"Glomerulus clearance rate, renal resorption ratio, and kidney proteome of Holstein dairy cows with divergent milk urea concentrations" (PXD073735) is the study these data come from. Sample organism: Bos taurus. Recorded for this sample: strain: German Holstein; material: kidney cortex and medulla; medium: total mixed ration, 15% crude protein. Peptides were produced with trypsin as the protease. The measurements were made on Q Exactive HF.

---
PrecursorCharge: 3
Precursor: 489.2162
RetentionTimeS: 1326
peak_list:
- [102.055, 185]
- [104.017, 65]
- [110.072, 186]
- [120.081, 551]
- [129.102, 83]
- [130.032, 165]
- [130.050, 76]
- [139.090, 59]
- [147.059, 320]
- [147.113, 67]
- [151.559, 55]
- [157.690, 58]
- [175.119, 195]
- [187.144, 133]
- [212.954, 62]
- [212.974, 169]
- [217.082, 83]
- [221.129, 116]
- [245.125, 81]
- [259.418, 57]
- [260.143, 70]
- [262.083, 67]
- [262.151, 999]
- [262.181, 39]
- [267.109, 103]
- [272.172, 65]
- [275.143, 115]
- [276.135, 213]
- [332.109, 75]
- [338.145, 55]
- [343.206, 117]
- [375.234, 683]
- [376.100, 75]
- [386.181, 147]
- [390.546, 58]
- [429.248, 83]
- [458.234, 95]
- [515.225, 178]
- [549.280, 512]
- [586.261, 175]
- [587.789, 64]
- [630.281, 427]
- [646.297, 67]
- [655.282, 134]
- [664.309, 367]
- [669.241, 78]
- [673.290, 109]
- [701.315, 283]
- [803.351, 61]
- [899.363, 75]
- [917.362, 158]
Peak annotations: 175.119 = y1 +R, 262.151 = y2 +S, 375.234 = y3 +I, 549.280 = y4 +C(+71.04), 275.143 = y4(2+), 664.309 = y5 +D, 386.181 = b3 +TFH, 515.225 = b4 +E, 586.261 = b5 +A, 673.290 = b6 +S, 917.362 = b8 +ED, 245.125 = y2-NH3, 646.297 = y5-H2O, 655.282 = b6-H2O, 221.129 = a2, 217.082 = int. SE, 267.109 = int. HE, 332.109 = int. SED, 338.145 = int. HEA, 102.055 = imm(E), 110.072 = imm(H), 120.081 = imm(F)
Rank 1: TFHEASEDC(+71.04)ISR
Estimated confidence: 0.99
Alternative assignments: none in contention
Elemental formula: C60H92N18O23S
Calculated monoisotopic mass: 1464.6303 Da
Precursor error: -2.4 ppm
Matched intensity: 62%
Bonds covered: 9 of 11
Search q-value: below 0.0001
From protein: Tetranectin (CLEC3B, Q2KIS7)
Location: 90-101
Protein's organism: Bos taurus
Measured neutral mass: 1464.627 Da
Residues whose order the peaks leave open: T1-H3